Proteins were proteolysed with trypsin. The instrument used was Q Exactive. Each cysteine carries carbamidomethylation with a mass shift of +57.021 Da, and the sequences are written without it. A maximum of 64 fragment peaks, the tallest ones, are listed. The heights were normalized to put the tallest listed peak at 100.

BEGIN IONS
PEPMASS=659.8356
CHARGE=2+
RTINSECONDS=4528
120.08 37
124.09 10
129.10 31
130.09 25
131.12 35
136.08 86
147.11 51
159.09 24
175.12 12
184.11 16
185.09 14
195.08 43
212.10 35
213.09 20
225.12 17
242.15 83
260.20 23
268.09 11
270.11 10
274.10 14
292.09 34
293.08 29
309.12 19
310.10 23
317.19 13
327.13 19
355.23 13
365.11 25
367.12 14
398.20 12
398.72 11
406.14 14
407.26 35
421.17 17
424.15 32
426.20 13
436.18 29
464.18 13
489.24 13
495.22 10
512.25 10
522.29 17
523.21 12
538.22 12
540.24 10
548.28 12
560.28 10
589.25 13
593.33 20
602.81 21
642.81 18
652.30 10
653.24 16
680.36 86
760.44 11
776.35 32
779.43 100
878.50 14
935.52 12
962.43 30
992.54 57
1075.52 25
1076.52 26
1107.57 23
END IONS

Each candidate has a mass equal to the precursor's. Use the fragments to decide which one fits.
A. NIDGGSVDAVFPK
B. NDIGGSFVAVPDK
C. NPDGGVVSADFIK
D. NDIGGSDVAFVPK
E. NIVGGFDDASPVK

NPDGGVVSADFIK, candidate C. In terms of matched b and y ions, the counts are 3 for A, 2 for B, 15 for C, 3 for D and 2 for E.

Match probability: 0.99
Ions assigned: {"F immonium": 120.08, "y1-H2O": 129.10, "y1-NH3": 130.09, "y1": 147.11, "a2": 184.11, "internal-PD-CO": 185.09, "b2-NH3": 195.08, "b2": 212.10, "internal-PD": 213.09, "y2": 260.20, "internal-PDG": 270.11, "internal-SAD": 274.10, "b3-H2O": 309.12, "b3-NH3": 310.10, "b3": 327.13, "b4-NH3": 367.12, "y3": 407.26, "internal-SADF": 421.17, "b5-NH3": 424.15, "internal-PDGGV": 426.20, "a6": 512.25, "y4": 522.29, "b6-NH3": 523.21, "b6": 540.24, "y5": 593.33, "y12++": 602.81, "y6": 680.36, "y7": 779.43, "y8": 878.50, "y9": 935.52, "y10": 992.54, "y11": 1107.57}